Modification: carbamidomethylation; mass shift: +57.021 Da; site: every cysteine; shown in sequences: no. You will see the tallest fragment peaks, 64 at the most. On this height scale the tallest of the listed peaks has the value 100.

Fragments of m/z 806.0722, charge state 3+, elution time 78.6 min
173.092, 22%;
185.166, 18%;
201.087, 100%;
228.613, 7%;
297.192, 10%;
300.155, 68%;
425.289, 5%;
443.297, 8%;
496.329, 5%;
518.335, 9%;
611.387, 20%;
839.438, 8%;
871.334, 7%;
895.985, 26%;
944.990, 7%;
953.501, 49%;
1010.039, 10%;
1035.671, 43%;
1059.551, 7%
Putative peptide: AEVIDLS(ph)DDDEVPAKKPAPAKK, probability 90%
Mods: phosphorylation on S7
Molecular formula: C102H171N26O39P
Calculated mass: 2415.1934 Da
Backbone bonds with an ion: 5 of 21
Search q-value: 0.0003
Source protein: DNA topoisomerase 2 top-2 (top-2, Q23670)
Protein positions: 1383-1404
Protein's organism: Caenorhabditis elegans
Residues whose order the peaks leave open: A1-E2, I4-V12, P13-K16, P17-A18, P19-K22
Explained peaks: 201.09 (b2); 300.16 (b3); 953.50 (y18-H3PO4++); 1035.67 (y10); 895.99 (y17-H3PO4++); 173.09 (a2); 611.39 (y6); 1010.04 (y19-H3PO4++); 297.19 (int. PAK); 518.34 (y10++); 443.30 (y4); 839.44 (y16-H3PO4++); 425.29 (y4-H2O)

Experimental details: This sample is of Caenorhabditis elegans origin. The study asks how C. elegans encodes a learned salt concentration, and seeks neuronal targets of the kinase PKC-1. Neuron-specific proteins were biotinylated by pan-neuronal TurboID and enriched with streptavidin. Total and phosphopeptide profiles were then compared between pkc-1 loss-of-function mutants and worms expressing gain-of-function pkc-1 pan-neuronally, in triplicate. Sample conditions: material: whole animals, neuronal proteins labelled by TurboID; genotype: pan-neuronal pkc-1(A160E) gain of function; pan-neuronal TurboID; time: young adult; extract: streptavidin-enriched proteins, phosphopeptides. Proteins were subjected to digestion with trypsin. The peptide ions were fragmented by HCD; the mass spectrometer was Q Exactive HF.